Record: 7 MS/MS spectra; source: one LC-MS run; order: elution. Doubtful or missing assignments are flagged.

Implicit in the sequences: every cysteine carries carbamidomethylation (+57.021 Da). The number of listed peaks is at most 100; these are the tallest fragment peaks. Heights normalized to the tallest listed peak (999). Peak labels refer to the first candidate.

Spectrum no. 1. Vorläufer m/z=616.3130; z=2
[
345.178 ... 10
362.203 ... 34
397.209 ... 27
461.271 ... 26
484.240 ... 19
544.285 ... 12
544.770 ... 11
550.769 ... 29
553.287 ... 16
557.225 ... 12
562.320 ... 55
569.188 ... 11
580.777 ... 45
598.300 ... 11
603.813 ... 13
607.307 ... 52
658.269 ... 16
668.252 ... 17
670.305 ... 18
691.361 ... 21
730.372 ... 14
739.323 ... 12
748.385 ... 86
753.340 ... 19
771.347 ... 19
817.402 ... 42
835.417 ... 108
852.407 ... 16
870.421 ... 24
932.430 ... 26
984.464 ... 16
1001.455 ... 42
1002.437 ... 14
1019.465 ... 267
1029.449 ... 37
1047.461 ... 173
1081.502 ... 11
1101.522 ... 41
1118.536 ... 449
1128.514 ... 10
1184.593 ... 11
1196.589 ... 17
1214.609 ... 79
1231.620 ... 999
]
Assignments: y3+ = 362.203, y4+ = 461.271, y5+ = 562.320, y6+ = 691.361, y7+ = 748.385, y8+ = 835.417, y9+ = 932.430, y10+ = 1019.465, y11+ = 1118.536, b4+ = 397.209, b5+ = 484.240, b7+ = 670.305, b8+ = 771.347, b9+ = 870.421, b10+ = 984.464, y3-NH3+ = 345.178, y7-H2O+ = 730.372, y8-H2O+ = 817.402, y10-H2O+ = 1001.455, y10-NH3+ = 1002.437, y11-H2O++ = 550.769, b8-H2O+ = 753.340, b9-H2O+ = 852.407, parent-H2O++ = 607.307, parent+ = 1231.620
Leading candidate: IVSD(-18.01)SGETVNTK - likely; else IVS(-18.01)DSGETVNTK - long shot; else IVSDS(-18.01)GETVNTK - long shot

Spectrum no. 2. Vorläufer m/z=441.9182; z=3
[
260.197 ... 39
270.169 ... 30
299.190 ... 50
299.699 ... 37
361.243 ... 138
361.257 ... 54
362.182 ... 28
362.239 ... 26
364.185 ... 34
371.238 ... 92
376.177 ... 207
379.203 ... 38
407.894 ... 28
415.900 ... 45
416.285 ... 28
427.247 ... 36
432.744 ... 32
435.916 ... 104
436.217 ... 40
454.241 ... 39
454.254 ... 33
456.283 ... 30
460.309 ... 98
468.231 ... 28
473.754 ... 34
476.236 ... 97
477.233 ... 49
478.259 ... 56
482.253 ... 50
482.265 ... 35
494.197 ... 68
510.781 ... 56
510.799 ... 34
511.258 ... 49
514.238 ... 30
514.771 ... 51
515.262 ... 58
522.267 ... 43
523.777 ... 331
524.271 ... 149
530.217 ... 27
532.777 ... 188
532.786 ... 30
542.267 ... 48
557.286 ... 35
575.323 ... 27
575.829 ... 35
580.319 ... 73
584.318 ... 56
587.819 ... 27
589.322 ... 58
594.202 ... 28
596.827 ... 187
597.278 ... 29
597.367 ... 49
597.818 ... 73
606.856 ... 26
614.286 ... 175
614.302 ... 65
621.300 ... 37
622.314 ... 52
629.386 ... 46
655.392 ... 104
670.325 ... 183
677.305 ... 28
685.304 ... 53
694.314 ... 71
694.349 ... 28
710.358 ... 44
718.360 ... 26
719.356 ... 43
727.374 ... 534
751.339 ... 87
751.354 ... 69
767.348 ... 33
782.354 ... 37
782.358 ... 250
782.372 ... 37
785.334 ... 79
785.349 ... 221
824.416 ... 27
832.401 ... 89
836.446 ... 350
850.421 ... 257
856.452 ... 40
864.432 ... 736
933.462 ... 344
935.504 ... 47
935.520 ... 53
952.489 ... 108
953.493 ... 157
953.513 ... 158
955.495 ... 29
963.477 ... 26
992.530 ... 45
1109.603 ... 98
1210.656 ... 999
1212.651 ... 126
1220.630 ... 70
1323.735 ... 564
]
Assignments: y2+ = 260.197, y3+ = 361.243, y4+ = 460.309, y5+ = 597.367, y5++ = 299.190, y8+ = 856.452, y9+ = 953.513, y10+ = 1109.603, y11+ = 1210.656, b3+ = 371.238, b7+ = 727.374, b7++ = 364.185, b8+ = 864.432, b9++ = 482.253, b10++ = 532.777, b11++ = 589.322, y9-H2O+ = 935.504, y11-H2O++ = 596.827, b10-H2O++ = 523.777, b10-NH3++ = 524.271, b11-H2O++ = 580.319, parent-H2O+++ = 435.916, parent+ = 1323.735, internal-PGSDH = 494.197
Leading candidate: ITRPGSDHVTLK - near certain
Mods: none
Monoisotopic mass: 1322.7306 Da
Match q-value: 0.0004

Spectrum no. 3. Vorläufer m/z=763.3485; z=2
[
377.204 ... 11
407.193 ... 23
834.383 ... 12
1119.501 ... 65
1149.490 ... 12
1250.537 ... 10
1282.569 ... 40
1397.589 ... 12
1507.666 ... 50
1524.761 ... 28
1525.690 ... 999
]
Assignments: y3+ = 377.204, y9+ = 1119.501, y10+ = 1282.569, y11+ = 1397.589, b3+ = 407.193, b9+ = 1149.490, b10+ = 1250.537, parent+ = 1525.690
Leading candidate: KDYPNCEEITEK - very likely
Mods: only the fixed ones
Monoisotopic mass: 1524.6766 Da
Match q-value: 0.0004

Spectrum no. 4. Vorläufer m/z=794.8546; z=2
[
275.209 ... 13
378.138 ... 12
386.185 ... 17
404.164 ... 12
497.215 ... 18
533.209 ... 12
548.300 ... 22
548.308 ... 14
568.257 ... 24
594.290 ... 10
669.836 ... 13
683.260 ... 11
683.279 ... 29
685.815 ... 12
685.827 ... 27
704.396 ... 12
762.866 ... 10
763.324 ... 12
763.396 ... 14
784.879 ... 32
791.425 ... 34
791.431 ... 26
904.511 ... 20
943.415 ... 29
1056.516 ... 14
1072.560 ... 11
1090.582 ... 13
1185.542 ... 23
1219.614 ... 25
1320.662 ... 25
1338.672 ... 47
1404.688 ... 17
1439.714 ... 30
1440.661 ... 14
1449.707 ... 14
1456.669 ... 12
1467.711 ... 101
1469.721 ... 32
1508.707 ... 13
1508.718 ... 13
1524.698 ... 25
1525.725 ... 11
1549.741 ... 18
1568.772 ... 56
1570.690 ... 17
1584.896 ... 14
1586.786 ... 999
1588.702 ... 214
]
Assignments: y5+ = 594.290, y8+ = 943.415, y10+ = 1185.542, y12++ = 685.815, b4+ = 404.164, parent+ = 1588.702
Leading candidate: SMNAQ(+0.98)IDAYM(+15.99)KDGK - likely

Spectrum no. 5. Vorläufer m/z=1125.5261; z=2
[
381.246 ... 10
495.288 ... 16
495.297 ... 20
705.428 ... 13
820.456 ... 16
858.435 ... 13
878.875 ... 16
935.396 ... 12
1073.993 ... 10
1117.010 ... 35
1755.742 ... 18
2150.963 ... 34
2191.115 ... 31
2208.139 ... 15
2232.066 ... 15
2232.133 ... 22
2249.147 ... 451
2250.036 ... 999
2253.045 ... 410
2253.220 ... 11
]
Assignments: y14+ = 1755.742, y15++ = 935.396, y18+ = 2150.963, b4+ = 381.246, b5+ = 495.297, b7+ = 705.428, b8+ = 820.456, parent-NH3++ = 1117.010, parent+ = 2250.036
Leading candidate: VPAINPLN(+0.98)GYEYYYSTDNR - very likely
Mods: deamidation on N8
Monoisotopic mass: 2249.0277 Da
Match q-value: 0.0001

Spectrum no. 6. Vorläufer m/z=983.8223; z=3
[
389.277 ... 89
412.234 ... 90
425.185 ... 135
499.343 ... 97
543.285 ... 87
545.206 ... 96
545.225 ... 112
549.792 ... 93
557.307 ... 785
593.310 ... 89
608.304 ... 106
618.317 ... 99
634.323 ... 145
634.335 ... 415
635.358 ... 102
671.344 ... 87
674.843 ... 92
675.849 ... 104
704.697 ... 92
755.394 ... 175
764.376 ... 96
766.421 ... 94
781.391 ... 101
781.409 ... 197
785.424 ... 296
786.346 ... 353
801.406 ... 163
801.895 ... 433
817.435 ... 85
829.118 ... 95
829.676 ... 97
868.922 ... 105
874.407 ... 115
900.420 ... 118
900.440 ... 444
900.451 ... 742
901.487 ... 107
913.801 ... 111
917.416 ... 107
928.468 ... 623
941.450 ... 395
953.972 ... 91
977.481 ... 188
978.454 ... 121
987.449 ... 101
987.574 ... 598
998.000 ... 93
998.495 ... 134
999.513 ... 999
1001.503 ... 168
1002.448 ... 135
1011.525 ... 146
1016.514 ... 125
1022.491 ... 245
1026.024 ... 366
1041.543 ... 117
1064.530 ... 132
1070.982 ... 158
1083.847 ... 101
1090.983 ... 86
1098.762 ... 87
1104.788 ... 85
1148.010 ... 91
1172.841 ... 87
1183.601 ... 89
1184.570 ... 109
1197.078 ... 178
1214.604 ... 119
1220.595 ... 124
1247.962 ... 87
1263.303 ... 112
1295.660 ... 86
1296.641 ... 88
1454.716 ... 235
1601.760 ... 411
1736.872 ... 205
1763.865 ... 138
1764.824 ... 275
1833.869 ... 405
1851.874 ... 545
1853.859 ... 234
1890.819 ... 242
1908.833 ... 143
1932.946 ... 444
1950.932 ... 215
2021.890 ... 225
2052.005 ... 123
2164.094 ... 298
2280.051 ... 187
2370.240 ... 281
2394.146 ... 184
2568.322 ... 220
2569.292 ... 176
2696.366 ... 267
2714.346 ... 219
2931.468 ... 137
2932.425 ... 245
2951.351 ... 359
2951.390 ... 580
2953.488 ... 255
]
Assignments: y5+ = 557.307, y7+ = 785.424, y8+ = 900.440, y9+ = 999.513, y10++ = 549.792, y11++ = 593.310, y12++ = 674.843, y19+ = 2164.094, y22+ = 2568.322, b4+ = 545.206, b6+ = 786.346, b12+ = 1454.716, b13+ = 1601.760, b13++ = 801.406, b14+ = 1764.824, b15+ = 1851.874, b16+ = 1950.932, b19+ = 2280.051, b20++ = 1197.078, b8-NH3+ = 1022.491, b10-H2O++ = 618.317, b14-NH3++ = 874.407, b15-H2O+ = 1833.869, b16-H2O+ = 1932.946, b17-H2O++ = 1016.514, internal-NFY = 425.185
Leading candidate: AYM(+15.99)YQIRPTISNFYSVVDN(+0.98)LPVGER - very likely
Mods: oxidation on M3 and deamidation on N19
Monoisotopic mass: 2948.4378 Da
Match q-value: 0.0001

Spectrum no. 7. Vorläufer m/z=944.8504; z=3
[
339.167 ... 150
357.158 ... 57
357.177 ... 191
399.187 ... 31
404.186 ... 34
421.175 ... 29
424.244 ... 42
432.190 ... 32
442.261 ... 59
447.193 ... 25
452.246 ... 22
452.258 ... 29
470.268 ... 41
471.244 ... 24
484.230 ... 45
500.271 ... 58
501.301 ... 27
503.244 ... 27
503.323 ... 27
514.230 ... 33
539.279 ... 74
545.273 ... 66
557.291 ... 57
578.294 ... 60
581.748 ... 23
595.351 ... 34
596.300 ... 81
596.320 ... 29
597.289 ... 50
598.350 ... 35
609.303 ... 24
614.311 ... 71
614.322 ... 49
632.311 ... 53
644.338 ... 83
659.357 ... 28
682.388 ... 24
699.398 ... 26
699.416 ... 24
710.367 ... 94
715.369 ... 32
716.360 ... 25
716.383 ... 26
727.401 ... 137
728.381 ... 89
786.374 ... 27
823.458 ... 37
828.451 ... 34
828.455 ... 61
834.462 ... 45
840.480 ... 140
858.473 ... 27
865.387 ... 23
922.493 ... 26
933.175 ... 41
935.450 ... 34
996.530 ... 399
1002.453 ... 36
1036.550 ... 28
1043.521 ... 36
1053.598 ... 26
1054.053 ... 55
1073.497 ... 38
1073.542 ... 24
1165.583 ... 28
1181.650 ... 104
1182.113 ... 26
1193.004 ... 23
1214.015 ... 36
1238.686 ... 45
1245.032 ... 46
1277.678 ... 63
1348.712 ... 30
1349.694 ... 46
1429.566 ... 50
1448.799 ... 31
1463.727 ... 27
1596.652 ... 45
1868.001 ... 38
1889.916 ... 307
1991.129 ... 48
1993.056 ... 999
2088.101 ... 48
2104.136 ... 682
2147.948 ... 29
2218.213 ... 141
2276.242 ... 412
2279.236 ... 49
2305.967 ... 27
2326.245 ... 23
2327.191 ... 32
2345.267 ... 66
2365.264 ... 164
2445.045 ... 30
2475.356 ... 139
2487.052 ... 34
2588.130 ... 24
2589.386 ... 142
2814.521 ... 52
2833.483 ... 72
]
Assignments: y4+ = 503.323, y7+ = 834.462, y9+ = 1036.550, y10+ = 1165.583, y12+ = 1349.694, y13+ = 1448.799, y18+ = 1993.056, y21+ = 2276.242, y23++ = 1238.686, b3+ = 357.177, b4+ = 470.268, b5+ = 557.291, b6+ = 614.311, b7+ = 727.401, b8+ = 840.480, y6-NH3+ = 716.383, y19-H2O+ = 2088.101, y22-H2O+ = 2345.267, b3-H2O+ = 339.167, b4-H2O+ = 452.246, b5-H2O+ = 539.279, b6-H2O+ = 596.300, b6-NH3+ = 597.289, b7-NH3+ = 710.367, b8-NH3+ = 823.458, internal-PGNY = 432.190, internal-PGNYI = 545.273, internal-PGNYIV = 644.338
Leading candidate: EINLSGIIPGNYIVAIETTTQ(+0.98)TIN(+0.98)KK - likely

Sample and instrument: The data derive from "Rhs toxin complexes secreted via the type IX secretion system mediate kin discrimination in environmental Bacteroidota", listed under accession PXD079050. Source organism: Chryseobacterium nematophagum. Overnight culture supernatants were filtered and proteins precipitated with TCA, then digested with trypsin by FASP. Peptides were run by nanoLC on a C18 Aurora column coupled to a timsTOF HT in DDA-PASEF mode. Sample conditions: material: culture supernatant (secreted proteins); genotype: wild type; time: overnight culture; extract: TCA precipitation. The peptides result from digestion with trypsin. The instrument used was timsTOF HT.